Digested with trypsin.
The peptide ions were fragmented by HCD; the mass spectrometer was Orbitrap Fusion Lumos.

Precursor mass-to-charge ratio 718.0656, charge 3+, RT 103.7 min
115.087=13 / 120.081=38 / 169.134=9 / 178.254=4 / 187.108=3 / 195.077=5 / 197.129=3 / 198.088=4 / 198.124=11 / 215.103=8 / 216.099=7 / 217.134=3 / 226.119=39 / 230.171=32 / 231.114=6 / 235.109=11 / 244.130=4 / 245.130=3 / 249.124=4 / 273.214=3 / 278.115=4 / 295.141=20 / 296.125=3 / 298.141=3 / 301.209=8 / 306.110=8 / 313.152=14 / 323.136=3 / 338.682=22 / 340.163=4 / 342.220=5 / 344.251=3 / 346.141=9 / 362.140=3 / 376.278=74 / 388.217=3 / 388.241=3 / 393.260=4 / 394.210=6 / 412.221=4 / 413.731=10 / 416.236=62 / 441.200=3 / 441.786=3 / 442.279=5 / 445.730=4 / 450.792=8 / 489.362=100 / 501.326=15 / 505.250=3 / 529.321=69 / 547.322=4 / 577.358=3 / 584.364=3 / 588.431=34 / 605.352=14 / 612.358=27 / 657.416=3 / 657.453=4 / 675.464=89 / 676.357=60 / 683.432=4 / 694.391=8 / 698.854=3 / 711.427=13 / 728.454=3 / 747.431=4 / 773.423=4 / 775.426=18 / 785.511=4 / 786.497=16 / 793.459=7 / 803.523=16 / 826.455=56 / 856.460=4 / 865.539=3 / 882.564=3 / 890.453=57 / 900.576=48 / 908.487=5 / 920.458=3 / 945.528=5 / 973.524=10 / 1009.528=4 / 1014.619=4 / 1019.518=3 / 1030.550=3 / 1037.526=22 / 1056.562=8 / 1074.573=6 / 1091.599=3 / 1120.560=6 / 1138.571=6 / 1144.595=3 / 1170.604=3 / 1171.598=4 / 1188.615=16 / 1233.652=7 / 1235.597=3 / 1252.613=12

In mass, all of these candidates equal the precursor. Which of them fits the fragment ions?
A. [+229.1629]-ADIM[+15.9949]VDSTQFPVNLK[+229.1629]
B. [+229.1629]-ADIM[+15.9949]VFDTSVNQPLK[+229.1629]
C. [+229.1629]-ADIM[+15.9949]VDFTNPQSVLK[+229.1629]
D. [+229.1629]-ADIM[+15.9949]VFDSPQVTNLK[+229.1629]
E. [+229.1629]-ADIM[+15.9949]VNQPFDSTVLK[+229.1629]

Answer: C

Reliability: 0.99
Explained peaks: y1 +K[+229.1629] at 376.278, y2 +L at 489.362, y3 +V at 588.431, y4 +S at 675.464, y5 +Q at 803.523, y6 +P at 900.576, y6^2 at 450.792, y7 +N at 1014.619, b1 +[+229.1629]-A at 301.209, b2 +D at 416.236, b3 +I at 529.321, b4 +M[+15.9949] at 676.357, b5 +V at 775.426, b6 +D at 890.453, b7 +F at 1037.526, b8 +T at 1138.571, b9 +N at 1252.613, y4-18 at 657.453, y5-18 at 785.511, y5-17 at 786.497, y5-18^2 at 393.260, y6-18 at 882.564, y6-18^2 at 441.786, y6-17^2 at 442.279, b4-64 at 612.358, b5-64 at 711.427, b6-64 at 826.455, b7-64 at 973.524, b7-18 at 1019.518, b8-64 at 1074.573, b8-18 at 1120.560, b9-64 at 1188.615, b9-17 at 1235.597, a1 at 273.214, a2 at 388.241, a3 at 501.326, a5 at 747.431, a7 at 1009.528, SV internal at 187.108, TN-18 internal at 198.088, PQ-28 internal at 198.124, VD internal at 215.103, TN internal at 216.099, PQ internal at 226.119, FT-18 internal at 231.114, FT internal at 249.124, TNP-18 internal at 295.141, TNP internal at 313.152, NPQ internal at 340.163, M[+15.9949]VD internal at 362.140, PQSV internal at 412.221, immonium F at 120.081, cleaved tag at 230.171